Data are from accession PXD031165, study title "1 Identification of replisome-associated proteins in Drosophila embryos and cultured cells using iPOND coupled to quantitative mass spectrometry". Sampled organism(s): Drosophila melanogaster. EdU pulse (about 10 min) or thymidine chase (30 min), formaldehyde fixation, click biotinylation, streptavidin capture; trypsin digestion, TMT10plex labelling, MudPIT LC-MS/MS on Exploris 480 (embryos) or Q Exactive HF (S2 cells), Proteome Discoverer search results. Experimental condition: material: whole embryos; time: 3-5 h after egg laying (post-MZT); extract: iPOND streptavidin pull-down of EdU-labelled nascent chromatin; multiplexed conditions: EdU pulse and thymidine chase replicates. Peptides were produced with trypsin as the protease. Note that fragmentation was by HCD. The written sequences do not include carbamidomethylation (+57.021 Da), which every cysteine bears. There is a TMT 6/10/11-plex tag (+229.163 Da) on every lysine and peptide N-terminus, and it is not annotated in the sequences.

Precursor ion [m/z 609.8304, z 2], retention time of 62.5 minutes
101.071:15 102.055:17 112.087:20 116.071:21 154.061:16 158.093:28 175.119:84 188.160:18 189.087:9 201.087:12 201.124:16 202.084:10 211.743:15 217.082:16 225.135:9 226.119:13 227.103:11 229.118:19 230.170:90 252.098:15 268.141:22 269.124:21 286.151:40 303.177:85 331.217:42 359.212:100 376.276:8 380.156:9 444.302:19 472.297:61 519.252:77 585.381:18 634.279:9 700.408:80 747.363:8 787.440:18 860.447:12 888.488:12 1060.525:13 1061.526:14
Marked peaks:
101.071: immonium Q
102.055: immonium E
112.087: immonium R-NH3
158.093: y1-NH3
175.119: y1
189.087: internal SE-CO
201.124: internal LD-CO
217.082: internal SE
229.118: internal LD
230.170: whole tag
286.151: y2-NH3
303.177: y2
331.217: a1
359.212: b1
444.302: a2
472.297: b2
519.252: y4
585.381: b3
634.279: y5
700.408: b4
747.363: y6
787.440: b5
860.447: y7
Best match: EILDSEQR - high
PTMs: only the fixed ones; Formula: C48[13C]4H88N13[15N]O19; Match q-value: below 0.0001; Taxon: Drosophila melanogaster; Order taken from the database: none